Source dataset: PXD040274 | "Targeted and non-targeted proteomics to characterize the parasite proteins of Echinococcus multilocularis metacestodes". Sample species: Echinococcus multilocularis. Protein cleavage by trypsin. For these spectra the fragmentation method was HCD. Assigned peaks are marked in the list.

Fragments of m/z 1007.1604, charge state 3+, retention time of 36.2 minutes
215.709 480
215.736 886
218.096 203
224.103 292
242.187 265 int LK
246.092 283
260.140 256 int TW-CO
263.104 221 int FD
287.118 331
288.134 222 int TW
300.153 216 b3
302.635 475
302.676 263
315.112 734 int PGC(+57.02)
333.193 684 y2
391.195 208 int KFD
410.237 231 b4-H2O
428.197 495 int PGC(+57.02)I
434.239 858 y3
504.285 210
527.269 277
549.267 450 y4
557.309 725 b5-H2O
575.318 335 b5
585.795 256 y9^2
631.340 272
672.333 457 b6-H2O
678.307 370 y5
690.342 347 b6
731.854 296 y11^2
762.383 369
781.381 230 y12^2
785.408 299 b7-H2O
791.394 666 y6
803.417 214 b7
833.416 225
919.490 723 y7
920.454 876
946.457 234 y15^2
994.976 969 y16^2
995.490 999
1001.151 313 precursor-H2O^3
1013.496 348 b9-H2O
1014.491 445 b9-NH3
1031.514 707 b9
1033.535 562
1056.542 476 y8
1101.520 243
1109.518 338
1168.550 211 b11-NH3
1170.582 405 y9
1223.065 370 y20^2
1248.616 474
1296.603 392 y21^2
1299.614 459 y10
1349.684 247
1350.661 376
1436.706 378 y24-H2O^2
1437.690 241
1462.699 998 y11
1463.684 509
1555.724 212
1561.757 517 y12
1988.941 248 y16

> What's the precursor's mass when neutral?
Using (m/z − 1.00728) × 3, the mass is 3018.459 Da.

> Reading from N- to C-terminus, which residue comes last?
K (lysine).

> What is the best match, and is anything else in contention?
EGLKFDINNPGC(+57.02)IVYENHKLEDTWK
Match confidence: 99%
Close rivals: none in contention

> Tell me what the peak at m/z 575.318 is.
It is b5 at m/z 575.318: the first 5 residues (EGLKF), charge 1+.